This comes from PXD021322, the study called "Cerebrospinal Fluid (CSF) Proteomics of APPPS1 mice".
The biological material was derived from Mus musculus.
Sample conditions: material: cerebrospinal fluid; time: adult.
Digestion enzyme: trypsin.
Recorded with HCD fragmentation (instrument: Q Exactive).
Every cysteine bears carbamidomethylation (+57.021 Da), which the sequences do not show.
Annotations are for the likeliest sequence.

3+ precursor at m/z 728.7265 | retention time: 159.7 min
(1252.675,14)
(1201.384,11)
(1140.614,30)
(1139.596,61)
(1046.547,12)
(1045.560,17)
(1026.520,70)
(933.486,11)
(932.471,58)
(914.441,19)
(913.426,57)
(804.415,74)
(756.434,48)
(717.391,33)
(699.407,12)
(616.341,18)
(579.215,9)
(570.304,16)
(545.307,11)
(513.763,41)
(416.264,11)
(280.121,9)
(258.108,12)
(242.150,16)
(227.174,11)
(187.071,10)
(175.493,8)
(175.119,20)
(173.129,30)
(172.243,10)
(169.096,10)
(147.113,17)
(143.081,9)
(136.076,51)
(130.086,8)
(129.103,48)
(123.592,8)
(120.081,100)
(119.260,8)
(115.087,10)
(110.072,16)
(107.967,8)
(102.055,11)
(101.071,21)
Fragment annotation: 175.119 -> y(1); 416.264 -> y(3); 545.307 -> y(4); 616.341 -> y(5); 717.391 -> y(6); 804.415 -> y(7); 932.471 -> y(8); 1045.560 -> y(9); 187.071 -> b(2); 258.108 -> b(3); 913.426 -> b(9); 1026.520 -> b(10); 513.763 -> b(10)(2+); 1139.596 -> b(11); 570.304 -> b(11)(2+); 1252.675 -> b(12); 115.087 -> int. AA-28; 143.081 -> int. AA; 227.174 -> int. LL; 242.150 -> int. LQ; 101.071 -> imm(Q); 102.055 -> imm(E)
Ranking:
1. DAAGERAELLLLQSTAEQLR | 0.99
Mods: none
Molecular formula: C92H158N28O33
Calculated monoisotopic mass: 2183.1546 Da
Explained intensity: 55%
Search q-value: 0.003
Observed mass: 2183.158 Da